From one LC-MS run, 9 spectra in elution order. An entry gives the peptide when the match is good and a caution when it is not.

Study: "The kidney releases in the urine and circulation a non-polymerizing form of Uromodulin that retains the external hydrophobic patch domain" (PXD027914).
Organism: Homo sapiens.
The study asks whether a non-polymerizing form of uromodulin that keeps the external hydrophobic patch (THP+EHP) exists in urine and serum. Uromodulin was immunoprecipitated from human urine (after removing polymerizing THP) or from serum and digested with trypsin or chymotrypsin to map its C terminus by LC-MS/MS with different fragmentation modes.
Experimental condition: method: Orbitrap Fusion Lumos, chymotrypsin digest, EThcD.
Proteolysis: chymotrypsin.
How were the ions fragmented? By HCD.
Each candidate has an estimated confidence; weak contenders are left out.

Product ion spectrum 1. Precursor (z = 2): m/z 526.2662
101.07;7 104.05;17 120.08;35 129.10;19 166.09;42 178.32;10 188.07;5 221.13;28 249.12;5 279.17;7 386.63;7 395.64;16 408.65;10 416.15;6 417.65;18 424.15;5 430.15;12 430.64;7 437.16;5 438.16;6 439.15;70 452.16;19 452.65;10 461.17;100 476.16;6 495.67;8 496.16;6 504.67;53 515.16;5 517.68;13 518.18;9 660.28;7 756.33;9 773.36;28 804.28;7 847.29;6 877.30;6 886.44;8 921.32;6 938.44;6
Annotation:
166.09,y1
279.17,y2
938.44,y7
773.36,b6
886.44,b7
756.33,b6-NH3
101.07,imm Q
120.08,imm F
Ranked matches:
1) IKQNC(cam)ELF	about even

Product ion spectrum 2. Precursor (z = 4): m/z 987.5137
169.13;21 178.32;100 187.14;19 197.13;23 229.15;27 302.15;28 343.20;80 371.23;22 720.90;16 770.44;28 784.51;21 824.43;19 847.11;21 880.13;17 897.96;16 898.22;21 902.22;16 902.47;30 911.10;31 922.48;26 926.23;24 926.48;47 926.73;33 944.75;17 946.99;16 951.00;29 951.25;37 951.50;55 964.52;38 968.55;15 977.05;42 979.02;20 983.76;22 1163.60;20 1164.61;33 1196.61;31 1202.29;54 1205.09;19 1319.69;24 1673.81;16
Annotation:
343.20,y3
964.52,y9
720.90,b12^2
770.44,b13^2
977.05,b17^2
847.11,b22^3
1319.69,b23^2
880.13,b23^3
1202.29,b32^3
197.13,b2-H2O
187.14,a2
Ranked matches:
1) TLNDKKQWINKAVGDKLPEC(cam)EAVC(cam)GKPKNPANPVQ	about even

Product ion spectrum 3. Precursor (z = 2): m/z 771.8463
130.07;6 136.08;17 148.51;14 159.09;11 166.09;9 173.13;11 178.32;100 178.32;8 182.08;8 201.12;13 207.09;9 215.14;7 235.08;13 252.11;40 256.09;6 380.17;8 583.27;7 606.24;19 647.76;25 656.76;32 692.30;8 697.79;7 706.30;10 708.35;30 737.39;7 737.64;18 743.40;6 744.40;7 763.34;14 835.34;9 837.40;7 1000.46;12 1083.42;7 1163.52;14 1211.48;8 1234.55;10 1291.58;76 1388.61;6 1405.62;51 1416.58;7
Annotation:
708.35,y6
837.40,y7
1000.46,y8
1163.52,y9
1234.55,y10
1291.58,y11
1405.62,y12
252.11,b2
380.17,b4
706.30,b6
835.34,b7
1083.42,b9
1211.48,b10
606.24,b10^2
656.76,b11^2
1388.61,y12-NH3
235.08,b2-NH3
647.76,b11-H2O^2
697.79,b12-NH3^2
763.34,p-NH3^2
173.13,int(TV-CO)
201.12,int(TV)
136.08,imm Y
Ranked matches:
1) HNGAYYEPEQTVL and a sodium ion in place of a proton (+21.982 Da), position not fixed by the fragments	highly likely
From protein: IgGFc-binding protein (FCGBP, Q9Y6R7) | Taxon: Homo sapiens

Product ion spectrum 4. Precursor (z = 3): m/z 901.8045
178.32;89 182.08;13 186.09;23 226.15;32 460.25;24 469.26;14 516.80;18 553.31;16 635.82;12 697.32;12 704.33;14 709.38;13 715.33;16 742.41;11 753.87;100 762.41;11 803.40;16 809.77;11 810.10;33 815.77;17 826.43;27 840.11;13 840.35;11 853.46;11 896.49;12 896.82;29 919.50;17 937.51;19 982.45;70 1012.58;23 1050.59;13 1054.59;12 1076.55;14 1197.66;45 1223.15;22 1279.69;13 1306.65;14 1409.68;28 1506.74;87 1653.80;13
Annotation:
1409.68,y13
1506.74,y14
753.87,y14^2
1653.80,y15
840.11,y24^3
186.09,b2
553.31,b6
937.51,b10
469.26,b10^2
1050.59,b11
1197.66,b12
919.50,b10-H2O
460.25,b10-H2O^2
516.80,b11-H2O^2
226.15,int(PK)
Ranked matches:
1) GQPKAAPSVTLFPPSSEELQANKATL plus a sodium ion in place of a proton (+21.982 Da), site not determined	about even

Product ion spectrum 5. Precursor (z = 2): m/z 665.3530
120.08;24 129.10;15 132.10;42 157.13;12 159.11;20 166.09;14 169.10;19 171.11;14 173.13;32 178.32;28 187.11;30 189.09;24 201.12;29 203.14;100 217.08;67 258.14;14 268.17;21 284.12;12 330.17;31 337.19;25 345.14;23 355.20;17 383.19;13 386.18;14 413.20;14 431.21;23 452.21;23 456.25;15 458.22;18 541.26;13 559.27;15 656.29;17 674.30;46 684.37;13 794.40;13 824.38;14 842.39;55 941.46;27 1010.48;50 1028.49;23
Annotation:
132.10,y1
203.14,y2
217.08,b2
330.17,b3
431.21,b4
559.27,b5
674.30,b6
842.39,b8
941.46,b9
1028.49,b10
413.20,b4-H2O
541.26,b5-H2O
656.29,b6-H2O
824.38,b8-H2O
1010.48,b10-H2O
189.09,a2
159.11,int(VS-CO)
169.10,int(PA)
171.11,int(AV)
187.11,int(VS)
258.14,int(AVS)
268.17,int(PAV)
284.12,int(DPA)
345.14,int(TQD)
355.20,int(PAVS)
383.19,int(DPAV)
458.22,int(LTQD)
Ranked matches:
1) SELTQDPAVSVAL	highly likely
From protein: Immunoglobulin lambda variable 3-19 (IGLV3-19, P01714) | Taxon: Homo sapiens

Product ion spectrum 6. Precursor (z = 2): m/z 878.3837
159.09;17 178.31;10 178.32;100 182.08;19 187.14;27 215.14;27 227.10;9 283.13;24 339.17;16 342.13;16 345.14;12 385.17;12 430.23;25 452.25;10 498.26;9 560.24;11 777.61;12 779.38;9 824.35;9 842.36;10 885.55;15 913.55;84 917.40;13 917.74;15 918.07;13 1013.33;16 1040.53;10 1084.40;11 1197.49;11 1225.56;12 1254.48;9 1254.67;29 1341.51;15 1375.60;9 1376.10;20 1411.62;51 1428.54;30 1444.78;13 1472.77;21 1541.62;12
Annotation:
182.08,y1
345.14,y2
1013.33,y8
1254.48,y10
1341.51,y11
1428.54,y12
1541.62,y13
215.14,b2
1225.56,b11
1411.62,b13
187.14,a2
Ranked matches:
1) LTISSLQSEDEADYY + a sodium ion in place of a proton (+21.982 Da) (site open)	highly likely
From protein: Immunoglobulin lambda variable 4-69 (IGLV4-69, A0A075B6H9) | Taxon: Homo sapiens

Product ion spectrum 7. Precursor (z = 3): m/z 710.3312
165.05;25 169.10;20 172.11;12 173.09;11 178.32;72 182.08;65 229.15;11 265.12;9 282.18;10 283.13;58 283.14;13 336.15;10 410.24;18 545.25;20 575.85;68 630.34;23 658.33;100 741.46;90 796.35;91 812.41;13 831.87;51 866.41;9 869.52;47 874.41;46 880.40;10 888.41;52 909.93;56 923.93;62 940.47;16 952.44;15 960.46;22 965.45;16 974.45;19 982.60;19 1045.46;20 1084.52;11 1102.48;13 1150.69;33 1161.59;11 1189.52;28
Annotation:
182.08,y1
283.13,y2
1045.46,y9
1102.48,y10
1189.52,y11
545.25,b4
658.33,b5
812.41,b7
940.47,b8
1084.52,b10
796.35,b14^2
831.87,b15^2
888.41,b16^2
923.93,b17^2
974.45,b18^2
265.12,y2-H2O
336.15,y3-H2O
965.45,b18-H2O^2
630.34,a5
173.09,int(AT)
283.14,int(PGQ)
Ranked matches:
1) DRC(cam)LLPGQSGPLC(cam)DALATY and a sodium ion in place of a proton (+21.982 Da), position not fixed by the fragments	highly likely
From protein: IgGFc-binding protein (FCGBP, Q9Y6R7) | Taxon: Homo sapiens

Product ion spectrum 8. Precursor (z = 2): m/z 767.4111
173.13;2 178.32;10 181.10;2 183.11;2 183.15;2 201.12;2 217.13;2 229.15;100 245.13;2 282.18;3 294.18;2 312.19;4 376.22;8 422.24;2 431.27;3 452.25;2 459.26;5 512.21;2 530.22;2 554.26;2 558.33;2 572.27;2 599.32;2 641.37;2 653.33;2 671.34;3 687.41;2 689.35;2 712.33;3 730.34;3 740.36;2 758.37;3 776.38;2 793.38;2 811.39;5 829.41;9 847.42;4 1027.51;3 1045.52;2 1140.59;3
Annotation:
229.15,y2
376.22,y3
687.41,y6
201.12,b2
689.35,b8
776.38,b9
847.42,b10
1045.52,b12
183.11,b2-H2O
282.18,b3-H2O
671.34,b8-H2O
758.37,b9-H2O
829.41,b10-H2O
1027.51,b12-H2O
1140.59,b13-H2O
173.13,a2
217.13,int(FP-CO)
245.13,int(FP)
294.18,int(PTL-H2O)
312.19,int(PTL)
459.26,int(PTLF)
Ranked matches:
1) VTVSSGSASAPTLFPL	highly likely
From protein: Immunoglobulin mu heavy chain (P0DOX6) | Taxon: Homo sapiens

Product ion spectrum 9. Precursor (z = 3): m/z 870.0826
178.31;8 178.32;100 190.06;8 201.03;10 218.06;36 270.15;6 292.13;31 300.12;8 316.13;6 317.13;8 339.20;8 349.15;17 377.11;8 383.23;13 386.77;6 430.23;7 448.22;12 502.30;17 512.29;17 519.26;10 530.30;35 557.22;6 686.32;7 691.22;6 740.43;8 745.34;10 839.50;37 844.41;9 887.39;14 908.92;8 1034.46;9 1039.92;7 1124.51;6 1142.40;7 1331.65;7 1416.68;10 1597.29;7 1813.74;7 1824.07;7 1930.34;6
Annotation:
292.13,y2
349.15,y3
448.22,y4
519.26,y5
270.15,b3
383.23,b4
530.30,b5
740.43,b7
839.50,b8
1416.68,b13
512.29,b5-H2O
502.30,a5
300.12,int(PSD)
317.13,int(VGC(cam))
377.11,int(SC(cam)E)
686.32,int(PLVSC(cam)E)
Ranked matches:
1) APTLFPLVSC(cam)ENSPSDTSSVAVGC(cam)L	highly likely
From protein: Immunoglobulin heavy constant mu (IGHM, P01871) | Taxon: Homo sapiens